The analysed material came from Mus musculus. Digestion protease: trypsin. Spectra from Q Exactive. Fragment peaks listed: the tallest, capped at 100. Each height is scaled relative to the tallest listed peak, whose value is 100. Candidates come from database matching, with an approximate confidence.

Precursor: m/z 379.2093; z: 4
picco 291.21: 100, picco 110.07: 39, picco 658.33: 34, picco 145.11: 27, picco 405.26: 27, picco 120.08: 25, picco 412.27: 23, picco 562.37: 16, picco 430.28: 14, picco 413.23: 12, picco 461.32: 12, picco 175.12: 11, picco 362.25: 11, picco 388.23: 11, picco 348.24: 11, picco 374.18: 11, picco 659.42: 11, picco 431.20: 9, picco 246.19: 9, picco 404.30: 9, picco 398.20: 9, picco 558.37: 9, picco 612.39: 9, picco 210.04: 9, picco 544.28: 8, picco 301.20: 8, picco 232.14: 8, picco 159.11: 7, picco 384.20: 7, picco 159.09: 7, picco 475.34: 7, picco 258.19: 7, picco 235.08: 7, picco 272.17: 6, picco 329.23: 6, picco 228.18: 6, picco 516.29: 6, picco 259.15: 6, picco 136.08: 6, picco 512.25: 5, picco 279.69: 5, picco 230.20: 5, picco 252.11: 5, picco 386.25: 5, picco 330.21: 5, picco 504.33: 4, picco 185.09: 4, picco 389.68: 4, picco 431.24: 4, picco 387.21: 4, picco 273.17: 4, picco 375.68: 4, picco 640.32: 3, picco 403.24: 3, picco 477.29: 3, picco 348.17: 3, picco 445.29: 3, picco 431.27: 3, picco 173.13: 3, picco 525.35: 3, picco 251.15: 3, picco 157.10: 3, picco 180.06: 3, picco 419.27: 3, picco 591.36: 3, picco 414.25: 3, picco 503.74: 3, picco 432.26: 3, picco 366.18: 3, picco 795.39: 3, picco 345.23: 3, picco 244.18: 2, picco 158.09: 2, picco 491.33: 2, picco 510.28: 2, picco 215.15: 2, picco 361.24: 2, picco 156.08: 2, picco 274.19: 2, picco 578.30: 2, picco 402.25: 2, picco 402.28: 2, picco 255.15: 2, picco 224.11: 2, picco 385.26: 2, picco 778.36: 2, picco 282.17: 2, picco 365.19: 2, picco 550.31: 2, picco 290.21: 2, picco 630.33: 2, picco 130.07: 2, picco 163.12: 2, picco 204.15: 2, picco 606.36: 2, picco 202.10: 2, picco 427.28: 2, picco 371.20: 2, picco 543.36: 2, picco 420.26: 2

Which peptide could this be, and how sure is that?
(itraq4)-NDGLNHLDSLK(itraq4) (99%)

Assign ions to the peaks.
y1 291.21, y2 404.30, y3 491.33, y4 606.36, b1 259.15, b2 374.18, b3 431.20, b4 544.28, b5 658.33, b6 795.39, b6 2+ 398.20, b8 2+ 512.25, y1-NH3 274.19, b5-H2O 640.32, b6-NH3 778.36, b6-NH3 2+ 389.68, b8-NH3 2+ 503.74, a4 516.29, a5 630.33, int(LNH) 365.19, int(HLD) 366.18, imm H 110.07, cleaved tag 145.11